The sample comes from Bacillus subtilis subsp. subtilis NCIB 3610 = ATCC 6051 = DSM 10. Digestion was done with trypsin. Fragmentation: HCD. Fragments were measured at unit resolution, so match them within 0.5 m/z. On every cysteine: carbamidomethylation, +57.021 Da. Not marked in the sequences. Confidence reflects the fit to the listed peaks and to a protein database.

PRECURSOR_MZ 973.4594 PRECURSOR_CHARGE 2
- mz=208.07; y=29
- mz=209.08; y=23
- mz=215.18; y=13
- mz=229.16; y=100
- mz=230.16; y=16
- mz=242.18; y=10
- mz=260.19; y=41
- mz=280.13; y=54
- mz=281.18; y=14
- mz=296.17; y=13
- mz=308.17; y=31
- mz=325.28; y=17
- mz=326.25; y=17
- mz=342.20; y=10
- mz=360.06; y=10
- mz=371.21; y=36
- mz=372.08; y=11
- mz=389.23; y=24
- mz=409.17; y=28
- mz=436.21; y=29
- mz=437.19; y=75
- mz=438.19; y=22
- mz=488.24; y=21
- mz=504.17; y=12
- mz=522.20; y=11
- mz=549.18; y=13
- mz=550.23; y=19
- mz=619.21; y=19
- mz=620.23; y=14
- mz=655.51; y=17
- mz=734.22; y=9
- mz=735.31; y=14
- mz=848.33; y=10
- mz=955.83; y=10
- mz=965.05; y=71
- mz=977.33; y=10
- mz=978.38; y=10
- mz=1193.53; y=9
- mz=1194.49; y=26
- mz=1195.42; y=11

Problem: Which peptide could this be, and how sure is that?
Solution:
  QPVEIGETDENDMVEIK - 99%

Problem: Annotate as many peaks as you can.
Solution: 208.07 b2-H2O | 242.18 y2-H2O | 260.19 y2 | 308.17 b3-NH3 | 325.28 b3 | 371.21 y3-H2O | 372.08 y3-H2O isotope | 389.23 y3 | 436.21 b4-H2O | 437.19 b4-NH3 | 438.19 b4-NH3 isotope | 488.24 y4 | 549.18 b5-H2O | 550.23 b5-NH3 | 619.21 y5 | 734.22 y6 | 735.31 b7-H2O | 848.33 y7 | 977.33 y8 | 1193.53 y10 | 1194.49 b11-H2O | 1195.42 b11-H2O isotope

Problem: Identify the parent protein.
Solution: Putative efflux system protein YvrP (yvrP, O35007), residues 352 to 368.

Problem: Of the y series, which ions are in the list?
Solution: y2, y3, y4, y5, y6, y7, y8 and y10.

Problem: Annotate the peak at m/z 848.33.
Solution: m/z 848.33 is assigned as y7, that is, the last 7 residues (NDMVEIK), charge 1+.

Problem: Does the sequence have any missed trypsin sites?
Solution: None present.